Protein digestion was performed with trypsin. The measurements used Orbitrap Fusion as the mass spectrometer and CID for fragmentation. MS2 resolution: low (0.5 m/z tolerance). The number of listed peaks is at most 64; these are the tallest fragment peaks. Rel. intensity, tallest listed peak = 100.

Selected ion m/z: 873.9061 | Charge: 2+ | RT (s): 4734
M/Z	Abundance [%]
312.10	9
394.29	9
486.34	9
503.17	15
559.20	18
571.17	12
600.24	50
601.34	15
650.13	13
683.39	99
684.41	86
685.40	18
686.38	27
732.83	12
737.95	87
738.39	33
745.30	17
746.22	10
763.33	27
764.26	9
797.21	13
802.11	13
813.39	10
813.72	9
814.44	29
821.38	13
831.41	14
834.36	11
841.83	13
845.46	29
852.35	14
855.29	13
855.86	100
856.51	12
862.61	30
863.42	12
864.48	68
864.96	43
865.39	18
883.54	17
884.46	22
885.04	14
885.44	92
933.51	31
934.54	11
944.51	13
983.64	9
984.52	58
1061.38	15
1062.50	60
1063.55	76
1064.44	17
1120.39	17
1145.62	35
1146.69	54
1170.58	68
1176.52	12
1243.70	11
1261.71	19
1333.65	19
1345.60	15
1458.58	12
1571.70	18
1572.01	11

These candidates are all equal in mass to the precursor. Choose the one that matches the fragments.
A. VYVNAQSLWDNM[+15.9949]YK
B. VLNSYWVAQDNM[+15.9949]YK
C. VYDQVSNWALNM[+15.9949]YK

Option: B; peptide: VLNSYWVAQDNM[+15.9949]YK.

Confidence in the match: 99%
Matched peaks: 571.17 y4; 686.38 y5; 814.44 y6; 885.44 y7; 984.52 y8; 1170.58 y9; 1333.65 y10; 763.33 b6; 862.61 b7; 933.51 b8; 1176.52 b10; 845.46 b7-NH3; 864.48 precursor-H2O^2+; 764.26 b6 M+1; 863.42 b7 M+1; 934.54 b8 M+1